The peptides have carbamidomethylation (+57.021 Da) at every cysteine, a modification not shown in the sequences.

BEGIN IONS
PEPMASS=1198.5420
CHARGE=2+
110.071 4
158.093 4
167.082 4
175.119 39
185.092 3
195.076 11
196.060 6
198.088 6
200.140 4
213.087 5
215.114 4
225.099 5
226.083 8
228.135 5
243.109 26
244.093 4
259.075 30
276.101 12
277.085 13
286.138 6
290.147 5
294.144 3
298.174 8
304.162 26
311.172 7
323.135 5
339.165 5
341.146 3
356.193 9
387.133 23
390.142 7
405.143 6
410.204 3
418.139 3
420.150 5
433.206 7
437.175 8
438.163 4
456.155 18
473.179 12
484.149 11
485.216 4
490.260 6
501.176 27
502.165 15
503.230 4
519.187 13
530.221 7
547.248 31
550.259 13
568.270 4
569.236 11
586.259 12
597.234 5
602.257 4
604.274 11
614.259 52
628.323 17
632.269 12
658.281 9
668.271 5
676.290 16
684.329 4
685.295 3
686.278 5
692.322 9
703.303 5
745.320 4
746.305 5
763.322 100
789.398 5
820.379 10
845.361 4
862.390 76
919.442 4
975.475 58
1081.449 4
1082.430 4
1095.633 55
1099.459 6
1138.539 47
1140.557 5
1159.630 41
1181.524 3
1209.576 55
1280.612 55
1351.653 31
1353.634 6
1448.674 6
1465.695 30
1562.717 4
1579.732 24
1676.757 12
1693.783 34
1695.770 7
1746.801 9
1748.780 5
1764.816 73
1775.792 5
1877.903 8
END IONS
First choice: EM(+15.99)QNIANNNAAAYIVSENEER (high)
Modified residues: oxidation on M2 | Elemental formula: C97H154N30O39S | Theoretical neutral mass: 2395.0710 Da | Share of listed intensity explained: 73% | Cleavages seen: 19 of 20 | Residues whose order the peaks leave open: E1-M2
Labelled peaks:
158.093: y1-17
175.119: y1
200.140: int(NI-28)
213.087: b2-64
215.114: int(QN-28)
226.083: int(EN-18)
228.135: int(NI)
243.109: int(QN)
244.093: int(EN)
259.075: b2-18
276.101: int(M(+15.99)Q)
277.085: b2
304.162: y2
341.146: b3-64
356.193: int(QNI)
387.133: b3-18
390.142: int(M(+15.99)QN)
405.143: b3
433.206: y3
501.176: b4-18
502.165: b4-17
503.230: int(M(+15.99)QNI)
519.187: b4
530.221: y4-17
547.248: y4
568.270: b5-64
604.274: a5
614.259: b5-18
632.269: b5
658.281: y5-18
676.290: y5
685.295: b6-18
686.278: b6-17
703.303: b6
763.322: y6
845.361: y7-17
862.390: y7
975.475: y8
1138.539: y9
1209.576: y10
1280.612: y11
1351.653: y12
1448.674: y13-17
1465.695: y13
1562.717: y14-17
1579.732: y14
1676.757: y15-17
1693.783: y15
1746.801: y16-18
1764.816: y16
1877.903: y17

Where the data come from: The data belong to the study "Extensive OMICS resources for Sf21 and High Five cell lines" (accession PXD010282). Species in the dataset: Spodoptera frugiperda and Trichoplusia ni. The sample: strain: Sf21; material: cells; extract: tryptic peptides, high pH reversed-phase prefractionated; method: MaxQuant Andromeda peak list, HCD FTMS. enzyme=trypsin. Where isotope peaks gave a fragment's charge, it was converted to its singly charged m/z.